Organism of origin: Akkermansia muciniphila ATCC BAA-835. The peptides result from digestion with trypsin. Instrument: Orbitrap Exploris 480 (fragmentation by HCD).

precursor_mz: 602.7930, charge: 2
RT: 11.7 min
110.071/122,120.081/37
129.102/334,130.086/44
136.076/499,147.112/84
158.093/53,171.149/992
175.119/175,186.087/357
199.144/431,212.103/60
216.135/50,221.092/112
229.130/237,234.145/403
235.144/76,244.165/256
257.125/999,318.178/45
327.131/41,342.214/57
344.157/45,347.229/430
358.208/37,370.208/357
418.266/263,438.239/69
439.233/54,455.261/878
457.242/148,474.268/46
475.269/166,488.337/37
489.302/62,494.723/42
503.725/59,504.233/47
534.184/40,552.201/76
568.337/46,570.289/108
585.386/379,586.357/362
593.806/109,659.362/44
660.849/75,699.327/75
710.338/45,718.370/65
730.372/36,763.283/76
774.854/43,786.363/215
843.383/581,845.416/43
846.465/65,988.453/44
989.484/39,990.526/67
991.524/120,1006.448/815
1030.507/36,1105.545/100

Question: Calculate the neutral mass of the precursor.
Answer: 1203.571 Da, from (m/z − 1.00728) × 2.

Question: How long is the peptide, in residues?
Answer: Its length is 11 residues.

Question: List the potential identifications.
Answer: VVYGSEDPNPK
Conf.: 90%

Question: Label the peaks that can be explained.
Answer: [(129.102, "y(1)-H2O"), (130.086, "y(1)-NH3"), (136.076, "Y immonium"), (147.112, "y(1)"), (171.149, "a(2)"), (199.144, "b(2)"), (212.103, "PN internal"), (221.092, "YG internal"), (244.165, "y(2)"), (327.131, "DPN internal"), (358.208, "y(3)"), (438.239, "y(4)-NH3"), (455.261, "y(4)"), (494.723, "y(9)-H2O++"), (503.725, "y(9)++"), (570.289, "y(5)"), (699.327, "y(6)"), (786.363, "y(7)"), (843.383, "y(8)"), (1006.448, "y(9)")]

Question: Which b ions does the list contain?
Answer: b2.